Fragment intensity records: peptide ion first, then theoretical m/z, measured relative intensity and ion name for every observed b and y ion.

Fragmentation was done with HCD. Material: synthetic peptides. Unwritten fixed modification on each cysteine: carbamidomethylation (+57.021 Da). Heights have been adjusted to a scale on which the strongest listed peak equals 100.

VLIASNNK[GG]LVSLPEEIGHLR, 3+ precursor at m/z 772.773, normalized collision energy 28
175.119 : 6 "y1"
213.135 : 2 "y3++"
213.160 : 40 "b2"
288.203 : 3 "y2"
326.244 : 10 "b3"
397.281 : 5 "b4"
425.262 : 2 "y3"
475.756 : 50 "y8++"
477.772 : 2 "b8++"
482.283 : 8 "y4"
484.313 : 2 "b5"
532.298 : 7 "y9++"
534.314 : 3 "b9++"
575.814 : 4 "y10++"
583.848 : 2 "b10++"
595.367 : 6 "y5"
625.349 : 3 "y11++"
627.364 : 5 "b11++"
724.410 : 5 "y6"
853.453 : 7 "y7"
859.981 : 4 "y14++"
917.003 : 5 "y15++"
950.505 : 100 "y8"
954.537 : 8 "b8"
960.518 : 18 "y16++"
996.037 : 27 "y17++"
1052.579 : 24 "y18++"
1063.589 : 8 "y9"
1150.621 : 23 "y10"
1249.690 : 8 "y11"
1362.774 : 3 "y12"
1366.805 : 4 "b12"

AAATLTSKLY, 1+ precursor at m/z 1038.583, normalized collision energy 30
143.081 : 6 "b2"
214.119 : 9 "b3"
295.165 : 5 "y2"
315.166 : 37 "b4"
423.260 : 27 "y3"
428.250 : 25 "b5"
510.292 : 22 "y4"
529.298 : 30 "b6"
611.340 : 19 "y5"
616.330 : 14 "b7"
724.424 : 9 "y6"
744.425 : 26 "b8"
825.472 : 6 "y7"
857.509 : 100 "b9"

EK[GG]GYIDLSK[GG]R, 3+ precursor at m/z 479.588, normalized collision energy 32
175.119 : 20 "y1"
252.648 : 4 "y3++"
309.190 : 5 "y4++"
372.188 : 13 "b2"
417.257 : 21 "y2"
429.209 : 5 "b3"
504.289 : 100 "y3"
592.273 : 13 "b4"
617.373 : 42 "y4"
705.357 : 6 "b5"
732.400 : 67 "y5"
820.384 : 14 "b6"
845.484 : 8 "y6"

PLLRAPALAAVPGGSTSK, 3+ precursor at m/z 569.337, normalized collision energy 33
147.113 : 3 "y1"
211.144 : 3 "b2"
234.145 : 3 "y2"
317.164 : 30 "y7++"
335.193 : 4 "y3"
360.232 : 9 "b7++"
416.774 : 21 "b8++"
422.225 : 2 "y4"
452.292 : 35 "b9++"
479.246 : 4 "y5"
480.329 : 2 "b4"
487.811 : 7 "b10++"
536.267 : 15 "y6"
551.366 : 3 "b5"
633.320 : 100 "y7"
719.456 : 20 "b7"
732.389 : 7 "y8"
748.433 : 2 "y16++"
803.426 : 5 "y9"
832.540 : 21 "b8"
874.463 : 4 "y10"
903.577 : 17 "b9"
974.615 : 34 "b10"
1073.683 : 7 "b11"